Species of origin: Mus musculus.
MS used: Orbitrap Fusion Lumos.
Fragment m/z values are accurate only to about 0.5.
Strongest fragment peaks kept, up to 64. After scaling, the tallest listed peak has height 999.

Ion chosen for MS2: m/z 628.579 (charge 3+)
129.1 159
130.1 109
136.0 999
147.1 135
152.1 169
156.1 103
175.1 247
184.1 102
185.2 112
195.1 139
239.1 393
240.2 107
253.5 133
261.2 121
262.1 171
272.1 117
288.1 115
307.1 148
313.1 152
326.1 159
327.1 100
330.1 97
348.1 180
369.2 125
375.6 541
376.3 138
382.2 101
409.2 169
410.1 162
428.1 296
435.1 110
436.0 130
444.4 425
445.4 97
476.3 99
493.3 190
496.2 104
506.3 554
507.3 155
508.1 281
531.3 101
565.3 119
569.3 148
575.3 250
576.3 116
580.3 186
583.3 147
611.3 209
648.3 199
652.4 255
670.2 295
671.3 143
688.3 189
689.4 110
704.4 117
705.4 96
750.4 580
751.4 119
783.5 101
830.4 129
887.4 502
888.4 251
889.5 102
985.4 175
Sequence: THSTSSSIGS(+79.97)GES(+79.97)PFSR
Assignment confidence: highly likely
Elemental formula: C70H112N22O35P2; Calculated mass: 1882.7136 Da; Backbone bonds with an ion: 7 of 16; Organism: Mus musculus; Order taken from the database: T1-H2, T4-S7, I8-S13
Labelled peaks:
129.1 159 unknown
130.1 109 unknown
136.0 999 unknown
147.1 135 unknown
152.1 169 unknown
156.1 103 unknown
175.1 247 y(1)
184.1 102 unknown
185.2 112 unknown
195.1 139 unknown
239.1 393 b(2)
240.2 107 unknown
253.5 133 unknown
261.2 121 unknown
262.1 171 y(2)
272.1 117 unknown
288.1 115 unknown
307.1 148 unknown
313.1 152 unknown
326.1 159 b(3)
327.1 100 unknown
330.1 97 unknown
348.1 180 unknown
369.2 125 unknown
375.6 541 unknown
376.3 138 unknown
382.2 101 unknown
409.2 169 y(3)
410.1 162 unknown
428.1 296 unknown
435.1 110 unknown
436.0 130 unknown
444.4 425 unknown
445.4 97 unknown
476.3 99 unknown
493.3 190 unknown
496.2 104 b(5)-H2O
506.3 554 y(4)
507.3 155 y(4) 13C
508.1 281 unknown
531.3 101 unknown
565.3 119 unknown
569.3 148 unknown
575.3 250 y(5)-H3PO4
576.3 116 y(5)-H3PO4 13C
580.3 186 unknown
583.3 147 b(6)-H2O
611.3 209 unknown
648.3 199 unknown
652.4 255 unknown
670.2 295 b(7)-H2O
671.3 143 b(7)-H2O 13C
688.3 189 b(7)
689.4 110 unknown
704.4 117 y(6)-H3PO4
705.4 96 unknown
750.4 580 unknown
751.4 119 unknown
783.5 101 unknown
830.4 129 unknown
887.4 502 unknown
888.4 251 unknown
889.5 102 unknown
985.4 175 unknown